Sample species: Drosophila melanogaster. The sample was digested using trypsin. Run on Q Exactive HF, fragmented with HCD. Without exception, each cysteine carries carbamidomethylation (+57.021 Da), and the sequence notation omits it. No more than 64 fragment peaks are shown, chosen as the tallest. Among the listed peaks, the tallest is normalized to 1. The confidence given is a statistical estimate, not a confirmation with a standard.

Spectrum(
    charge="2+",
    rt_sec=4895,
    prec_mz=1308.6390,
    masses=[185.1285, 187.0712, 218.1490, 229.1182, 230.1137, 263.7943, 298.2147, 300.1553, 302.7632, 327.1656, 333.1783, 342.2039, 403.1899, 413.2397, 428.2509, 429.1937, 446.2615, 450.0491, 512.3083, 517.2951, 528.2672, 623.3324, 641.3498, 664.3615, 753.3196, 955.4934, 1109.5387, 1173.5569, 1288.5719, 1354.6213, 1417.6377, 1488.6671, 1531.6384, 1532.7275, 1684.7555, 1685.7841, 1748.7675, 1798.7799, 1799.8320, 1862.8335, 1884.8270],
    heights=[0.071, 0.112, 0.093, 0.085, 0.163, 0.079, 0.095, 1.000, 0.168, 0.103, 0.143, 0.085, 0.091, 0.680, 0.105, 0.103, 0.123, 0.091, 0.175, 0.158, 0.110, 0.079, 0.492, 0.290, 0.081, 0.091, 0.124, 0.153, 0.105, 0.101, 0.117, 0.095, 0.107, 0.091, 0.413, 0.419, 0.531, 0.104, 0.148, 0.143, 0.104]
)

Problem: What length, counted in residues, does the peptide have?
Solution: 24 residues in total.

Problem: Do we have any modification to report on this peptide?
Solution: Reportable modification: yes; oxidation on M15.

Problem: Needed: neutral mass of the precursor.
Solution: A neutral mass of 2615.263 Da follows from (m/z − 1.00728) × 2.

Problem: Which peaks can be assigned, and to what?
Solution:
* 185.1285 = int(AL)
* 187.0712 = b2
* 218.1490 = y2
* 229.1182 = int(VE)
* 298.2147 = int(ALL)
* 300.1553 = b3
* 333.1783 = y3
* 342.2039 = int(LVE)
* 413.2397 = b4
* 428.2509 = y4-H2O
* 446.2615 = y4
* 512.3083 = b5
* 517.2951 = y5
* 623.3324 = b6-H2O
* 641.3498 = b6
* 664.3615 = y6
* 955.4934 = y9
* 1173.5569 = y11
* 1288.5719 = y12
* 1417.6377 = y13
* 1488.6671 = y14
* 1748.7675 = y16
* 1862.8335 = y17

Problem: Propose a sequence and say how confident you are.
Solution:
1. DALLVEINPYAEDAM(ox)SGFFALDAK (90%)

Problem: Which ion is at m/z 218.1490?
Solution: m/z 218.1490 represents y2, namely the last 2 residues (AK), charge 1+.

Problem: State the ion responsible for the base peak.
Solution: You are looking at b3 at m/z 300.1553, which corresponds to the first 3 residues (DAL), charge 1+.

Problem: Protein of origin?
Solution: Succinate--CoA ligase [ADP-forming] subunit beta, mitochondrial (ScsbetaA, Q9VHJ8), residues 236 to 259.